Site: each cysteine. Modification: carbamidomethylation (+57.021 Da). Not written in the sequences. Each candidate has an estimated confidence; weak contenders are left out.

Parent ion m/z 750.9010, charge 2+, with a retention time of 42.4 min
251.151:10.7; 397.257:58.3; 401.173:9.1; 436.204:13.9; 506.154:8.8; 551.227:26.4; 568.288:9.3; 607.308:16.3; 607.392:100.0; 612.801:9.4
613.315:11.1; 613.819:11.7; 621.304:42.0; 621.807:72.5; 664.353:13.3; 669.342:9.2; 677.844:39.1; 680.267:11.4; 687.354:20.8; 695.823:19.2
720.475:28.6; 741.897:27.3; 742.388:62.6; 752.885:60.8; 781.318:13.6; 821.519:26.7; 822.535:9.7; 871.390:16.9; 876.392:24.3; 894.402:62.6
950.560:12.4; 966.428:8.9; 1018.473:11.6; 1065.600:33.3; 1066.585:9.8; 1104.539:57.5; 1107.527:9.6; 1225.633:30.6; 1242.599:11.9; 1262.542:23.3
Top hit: KFCDETLPIHLK - very high
Monoisotopic mass: 1499.7806 Da
Precursor mass error: +4.5 ppm
Matched intensity: 68%
Observed mass: 1499.787 Da
Peaks accounted for:
251.151: internal IH
397.257: y(3)
436.204: b(3)
506.154: internal CDET
551.227: b(4)
607.392: y(5)
613.315: y(10)^2
613.819: y(10)^2 13C
621.304: b(10)^2
669.342: b(11)-NH3^2
677.844: b(11)^2
680.267: b(5)
720.475: y(6)
741.897: prec-H2O^2
742.388: prec-NH3^2
781.318: b(6)
821.519: y(7)
876.392: b(7)-H2O
894.402: b(7)
950.560: y(8)
1065.600: y(9)
1104.539: b(9)
1225.633: y(10)

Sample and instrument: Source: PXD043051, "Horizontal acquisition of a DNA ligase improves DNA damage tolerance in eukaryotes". Sample from Adineta vaga. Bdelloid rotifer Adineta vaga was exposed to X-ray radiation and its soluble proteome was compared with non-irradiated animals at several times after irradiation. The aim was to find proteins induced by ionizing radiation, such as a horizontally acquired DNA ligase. Sample details: material: whole animal soluble protein extract. Digest: trypsin. MS/MS acquired on timsTOF Pro.